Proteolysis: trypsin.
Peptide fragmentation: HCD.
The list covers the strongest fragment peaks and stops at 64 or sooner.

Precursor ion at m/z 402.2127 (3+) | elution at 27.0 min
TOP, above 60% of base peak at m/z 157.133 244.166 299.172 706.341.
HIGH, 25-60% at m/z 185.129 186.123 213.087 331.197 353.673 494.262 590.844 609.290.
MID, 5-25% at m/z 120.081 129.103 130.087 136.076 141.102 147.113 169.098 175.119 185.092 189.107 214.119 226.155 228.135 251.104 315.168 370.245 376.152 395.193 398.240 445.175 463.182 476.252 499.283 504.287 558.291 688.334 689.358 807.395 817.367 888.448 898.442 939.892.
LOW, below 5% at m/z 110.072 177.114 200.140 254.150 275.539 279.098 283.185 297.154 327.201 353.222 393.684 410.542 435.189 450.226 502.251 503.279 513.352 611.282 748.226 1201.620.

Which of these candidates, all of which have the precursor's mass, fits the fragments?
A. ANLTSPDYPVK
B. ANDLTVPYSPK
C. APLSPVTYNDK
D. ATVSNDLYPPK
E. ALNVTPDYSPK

Select E (ALNVTPDYSPK).

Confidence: high
Fragment assignments: 147.113 [y1], 244.166 [y2], 331.197 [y3], 494.262 [y4], 609.290 [y5], 706.341 [y6], 353.673 [y6²⁺], 807.395 [y7], 185.129 [b2], 299.172 [b3], 398.240 [b4], 499.283 [b5], 129.103 [y1-H2O], 130.087 [y1-NH3], 226.155 [y2-H2O], 476.252 [y4-H2O], 688.334 [y6-H2O], 395.193 [y7-H2O²⁺], 888.448 [y8-H2O], 558.291 [y10-H2O²⁺], 157.133 [a2], 370.245 [a4], 185.092 [int(SP)], 186.123 [int(NV-CO)], 200.140 [int(LN-CO)], 213.087 [int(PD)], 214.119 [int(NV)], 228.135 [int(LN)], 251.104 [int(YS)], 279.098 [int(DY)], 297.154 [int(NVT-H2O)], 315.168 [int(NVT)], 327.201 [int(LNV)], 376.152 [int(PDY)], 463.182 [int(PDYS)], 136.076 [immonium Y]